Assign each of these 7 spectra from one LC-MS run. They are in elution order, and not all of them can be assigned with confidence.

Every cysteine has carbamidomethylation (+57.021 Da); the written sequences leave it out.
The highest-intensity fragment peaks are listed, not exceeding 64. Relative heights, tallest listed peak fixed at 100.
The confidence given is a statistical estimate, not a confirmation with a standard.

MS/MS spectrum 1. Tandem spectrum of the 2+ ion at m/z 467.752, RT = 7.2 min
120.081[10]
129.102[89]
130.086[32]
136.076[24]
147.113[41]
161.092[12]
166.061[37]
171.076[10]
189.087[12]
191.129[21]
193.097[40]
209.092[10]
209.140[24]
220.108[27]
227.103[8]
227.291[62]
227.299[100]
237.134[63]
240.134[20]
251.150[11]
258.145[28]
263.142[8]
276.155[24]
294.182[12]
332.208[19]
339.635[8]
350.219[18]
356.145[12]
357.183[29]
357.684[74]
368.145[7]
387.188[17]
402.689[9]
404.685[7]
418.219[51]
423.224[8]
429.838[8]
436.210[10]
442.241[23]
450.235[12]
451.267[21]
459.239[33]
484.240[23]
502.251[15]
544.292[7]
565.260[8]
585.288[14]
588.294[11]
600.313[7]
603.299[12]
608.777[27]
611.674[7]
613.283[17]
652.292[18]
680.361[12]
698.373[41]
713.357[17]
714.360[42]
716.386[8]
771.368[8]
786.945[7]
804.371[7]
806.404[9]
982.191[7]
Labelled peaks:
| m/z | ion |
|---|---|
| 129.102 | y1-H2O |
| 237.134 | b2 |
| 418.219 | y7^2 |
| 698.373 | y6 |
| 147.113 | y1 |
| 459.239 | parent-NH3^2 |
| 130.086 | y1-NH3 |
| 258.145 | y2-H2O |
| 209.140 | a2 |
| 276.155 | y2 |
| 484.240 | y4 |
| 451.267 | b4 |
| 332.208 | b3-H2O |
| 350.219 | b3 |
| 387.188 | y3 |
| 585.288 | y5 |
| 680.361 | y6-H2O |
| 423.224 | int(LTPE[Dehydrated]) |
Match: VHLTPE[Dehydrated]EK
Chance of being right: 0.40
Could also be: VHLTPEE[Dehydrated]K, probability 0.35; VHLT[Dehydrated]PEEK, probability 0.10

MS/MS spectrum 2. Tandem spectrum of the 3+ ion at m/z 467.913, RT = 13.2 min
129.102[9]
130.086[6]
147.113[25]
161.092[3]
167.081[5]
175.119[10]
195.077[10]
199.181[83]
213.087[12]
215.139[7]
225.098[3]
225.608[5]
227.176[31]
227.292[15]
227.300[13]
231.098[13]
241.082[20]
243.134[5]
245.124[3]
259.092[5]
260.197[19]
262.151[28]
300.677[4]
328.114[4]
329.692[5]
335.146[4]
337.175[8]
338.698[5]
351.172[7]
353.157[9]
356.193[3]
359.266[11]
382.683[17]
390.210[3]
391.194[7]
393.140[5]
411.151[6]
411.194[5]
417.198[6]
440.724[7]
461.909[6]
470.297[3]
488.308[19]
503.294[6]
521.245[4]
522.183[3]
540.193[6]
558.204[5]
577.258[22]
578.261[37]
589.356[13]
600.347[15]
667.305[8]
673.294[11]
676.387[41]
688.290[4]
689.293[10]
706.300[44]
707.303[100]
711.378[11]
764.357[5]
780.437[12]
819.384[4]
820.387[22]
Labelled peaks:
| m/z | ion |
|---|---|
| 262.151 | y2 |
| 600.347 | y5 |
| 780.437 | y7-H2O |
| 175.119 | y1 |
| 353.157 | b3 |
| 351.172 | b7^2 |
| 503.294 | y4 |
| 461.909 | parent-H2O^3 |
| 225.608 | b4^2 |
| 521.245 | b5 |
| 335.146 | b3-H2O |
| 300.677 | y5^2 |
| 225.098 | b2 |
| 245.124 | y2-NH3 |
| 390.210 | y3 |
Match: HSQPAT[Dehydrated]PTPLQSR
Chance of being right: 0.20
Could also be: HSQPATPT[Dehydrated]PLQSR, probability 0.15; another sequence or form, probability 0.65

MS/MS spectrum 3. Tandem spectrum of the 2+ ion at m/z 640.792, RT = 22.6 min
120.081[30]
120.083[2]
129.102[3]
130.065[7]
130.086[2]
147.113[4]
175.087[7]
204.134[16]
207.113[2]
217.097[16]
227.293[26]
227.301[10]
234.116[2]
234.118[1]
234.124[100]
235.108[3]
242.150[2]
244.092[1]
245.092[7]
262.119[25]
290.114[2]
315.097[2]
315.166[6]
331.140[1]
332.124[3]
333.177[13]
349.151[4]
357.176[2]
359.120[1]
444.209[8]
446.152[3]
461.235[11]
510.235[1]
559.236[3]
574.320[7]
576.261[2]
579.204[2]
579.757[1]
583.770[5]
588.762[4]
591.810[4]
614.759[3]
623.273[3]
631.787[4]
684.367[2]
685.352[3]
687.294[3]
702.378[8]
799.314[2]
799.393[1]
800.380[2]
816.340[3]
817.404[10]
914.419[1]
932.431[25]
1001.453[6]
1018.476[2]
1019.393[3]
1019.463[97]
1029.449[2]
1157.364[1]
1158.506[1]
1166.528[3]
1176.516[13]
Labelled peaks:
| m/z | ion |
|---|---|
| 234.124 | a2 |
| 1019.463 | y9 |
| 120.081 | Imm-F |
| 932.431 | y8 |
| 262.119 | b2 |
| 217.097 | int(FS-H2O) |
| 204.134 | y2 |
| 333.177 | y3 |
| 461.235 | y4 |
| 817.404 | y7 |
| 702.378 | y6 |
| 444.209 | y4-NH3 |
| 574.320 | y5 |
| 245.092 | b2-NH3 |
| 315.166 | y3-H2O |
| 1001.453 | y9-H2O |
| 583.770 | y10^2 |
| 349.151 | b3 |
| 631.787 | parent-H2O^2 |
| 147.113 | y1 |
| 332.124 | b3-NH3 |
| 129.102 | y1-H2O |
| 685.352 | y6-NH3 |
| 446.152 | int(SDN[Deamidated]Q) |
| 235.108 | int(FS) |
| 1166.528 | y10 |
| 130.086 | y1-NH3 |
| 207.113 | int(FS-CO) |
| 800.380 | y7-NH3 |
| 579.204 | b5 |
| 357.176 | int(N[Deamidated]QL) |
| 242.150 | int(QL) |
| 684.367 | y6-H2O |
| 331.140 | b3-H2O |
| 799.393 | y7-H2O |
| 244.092 | int(N[Deamidated]Q) |
| 510.235 | y9^2 |
| 359.120 | int(DN[Deamidated]Q) |
| 914.419 | y8-H2O |
Match: NFSDN[Deamidated]QLQEGK
Chance of being right: 0.99
Taxon: Homo sapiens

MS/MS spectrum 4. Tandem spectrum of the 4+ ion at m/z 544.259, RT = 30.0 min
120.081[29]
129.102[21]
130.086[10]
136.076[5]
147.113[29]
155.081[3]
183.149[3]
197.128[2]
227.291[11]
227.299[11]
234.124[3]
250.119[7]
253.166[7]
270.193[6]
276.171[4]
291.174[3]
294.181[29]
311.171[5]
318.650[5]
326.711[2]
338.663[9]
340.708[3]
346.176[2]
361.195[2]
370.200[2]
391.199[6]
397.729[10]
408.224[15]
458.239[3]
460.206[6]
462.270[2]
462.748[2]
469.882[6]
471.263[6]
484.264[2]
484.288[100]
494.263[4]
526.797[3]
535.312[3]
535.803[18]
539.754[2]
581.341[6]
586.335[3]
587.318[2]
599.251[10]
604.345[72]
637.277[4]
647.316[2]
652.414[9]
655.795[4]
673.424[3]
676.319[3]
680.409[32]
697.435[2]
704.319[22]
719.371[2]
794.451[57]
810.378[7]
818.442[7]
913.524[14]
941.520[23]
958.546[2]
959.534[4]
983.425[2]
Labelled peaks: -
Match: unassigned

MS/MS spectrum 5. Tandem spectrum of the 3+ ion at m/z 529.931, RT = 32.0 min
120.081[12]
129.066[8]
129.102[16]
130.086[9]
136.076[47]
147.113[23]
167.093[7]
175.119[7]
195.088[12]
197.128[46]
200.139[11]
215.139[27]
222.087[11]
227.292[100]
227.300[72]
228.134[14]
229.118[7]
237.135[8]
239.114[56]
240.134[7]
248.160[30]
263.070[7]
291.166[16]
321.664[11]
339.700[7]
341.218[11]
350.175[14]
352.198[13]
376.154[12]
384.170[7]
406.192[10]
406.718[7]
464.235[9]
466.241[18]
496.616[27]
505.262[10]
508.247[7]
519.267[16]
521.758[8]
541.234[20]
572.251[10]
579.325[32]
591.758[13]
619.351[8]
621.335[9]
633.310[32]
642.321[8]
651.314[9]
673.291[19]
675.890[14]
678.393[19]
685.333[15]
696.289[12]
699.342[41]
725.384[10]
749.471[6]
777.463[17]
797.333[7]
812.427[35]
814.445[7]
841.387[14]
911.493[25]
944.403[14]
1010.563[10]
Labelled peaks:
| m/z | ion |
|---|---|
| 633.310 | y5 |
| 519.267 | y4 |
| 841.387 | b7 |
| 237.135 | b2 |
| 175.119 | y1 |
| 384.170 | b3 |
Match: VHM[Oxidation]ITENINASWR selected as M+1
Chance of being right: 0.80
Could also be: another sequence or form, probability 0.20

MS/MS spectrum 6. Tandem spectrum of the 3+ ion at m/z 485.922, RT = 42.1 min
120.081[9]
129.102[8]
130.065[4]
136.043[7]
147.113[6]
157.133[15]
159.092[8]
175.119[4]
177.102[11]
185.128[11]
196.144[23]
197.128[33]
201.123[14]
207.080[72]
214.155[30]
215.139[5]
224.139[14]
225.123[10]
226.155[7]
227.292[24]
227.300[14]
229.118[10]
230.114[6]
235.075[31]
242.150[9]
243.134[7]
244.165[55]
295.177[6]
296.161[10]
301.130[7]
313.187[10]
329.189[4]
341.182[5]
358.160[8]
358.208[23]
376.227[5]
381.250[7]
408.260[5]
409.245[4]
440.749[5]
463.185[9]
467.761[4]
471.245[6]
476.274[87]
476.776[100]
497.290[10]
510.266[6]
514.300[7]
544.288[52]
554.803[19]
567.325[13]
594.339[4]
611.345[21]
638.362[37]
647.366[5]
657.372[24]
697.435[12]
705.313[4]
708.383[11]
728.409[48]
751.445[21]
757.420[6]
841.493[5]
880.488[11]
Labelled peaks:
| m/z | ion |
|---|---|
| 207.080 | a2 |
| 638.362 | y5 |
| 235.075 | b2 |
| 611.345 | y10^2 |
| 751.445 | y6 |
| 554.803 | y9^2 |
| 567.325 | y4 |
| 880.488 | y7 |
| 497.290 | y8^2 |
| 463.185 | b4 |
| 129.102 | y1-H2O |
| 358.160 | int(DIE) |
| 136.043 | a1 |
| 147.113 | y1 |
| 471.245 | int(LDIE) |
| 440.749 | y7^2 |
| 376.227 | y6^2 |
| 705.313 | b6 |
Match: M[Dioxidation]ALDIEIATYRK
Chance of being right: 0.85
Could also be: another sequence or form, probability 0.15

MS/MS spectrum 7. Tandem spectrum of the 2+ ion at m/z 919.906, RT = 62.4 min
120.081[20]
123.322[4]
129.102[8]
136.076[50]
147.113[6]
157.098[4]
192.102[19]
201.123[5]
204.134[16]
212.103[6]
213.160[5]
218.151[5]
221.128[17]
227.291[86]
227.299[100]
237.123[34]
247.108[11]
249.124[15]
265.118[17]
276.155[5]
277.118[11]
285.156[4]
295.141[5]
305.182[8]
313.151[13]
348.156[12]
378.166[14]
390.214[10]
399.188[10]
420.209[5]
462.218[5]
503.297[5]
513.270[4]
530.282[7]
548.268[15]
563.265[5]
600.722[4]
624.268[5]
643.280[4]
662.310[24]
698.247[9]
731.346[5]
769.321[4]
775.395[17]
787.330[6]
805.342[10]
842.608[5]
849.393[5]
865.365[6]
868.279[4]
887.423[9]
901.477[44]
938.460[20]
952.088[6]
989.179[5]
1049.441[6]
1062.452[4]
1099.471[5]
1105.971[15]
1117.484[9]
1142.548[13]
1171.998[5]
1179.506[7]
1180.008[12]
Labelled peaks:
| m/z | ion |
|---|---|
| 136.076 | Imm-Y |
| 662.310 | y7 |
| 938.460 | y9 |
| 120.081 | Imm-F |
| 775.395 | y8 |
| 548.268 | y6 |
| 1142.548 | y11 |
| 129.102 | y1-H2O |
| 305.182 | y3 |
| 147.113 | y1 |
| 218.151 | y2 |
| 420.209 | y4 |
| 201.123 | y2-NH3 |
| 563.265 | y11-NH3^2 |
| 285.156 | int(LNG) |
Match: SFSCNTGFYLNGADSAK
Chance of being right: 0.99
Taxon: Homo sapiens

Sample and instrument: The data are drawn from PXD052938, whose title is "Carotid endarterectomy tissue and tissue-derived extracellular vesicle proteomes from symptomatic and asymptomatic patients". Origin (species): Homo sapiens. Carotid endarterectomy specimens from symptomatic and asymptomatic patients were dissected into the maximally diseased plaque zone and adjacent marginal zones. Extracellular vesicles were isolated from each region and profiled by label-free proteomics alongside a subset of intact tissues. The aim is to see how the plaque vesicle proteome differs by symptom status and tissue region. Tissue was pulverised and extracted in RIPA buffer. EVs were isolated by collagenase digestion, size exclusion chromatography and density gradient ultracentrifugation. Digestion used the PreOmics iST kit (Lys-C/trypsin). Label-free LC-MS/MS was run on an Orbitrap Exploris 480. The digest was prepared with trypsin. The spectra come from Orbitrap Exploris 480, and fragmentation was by HCD.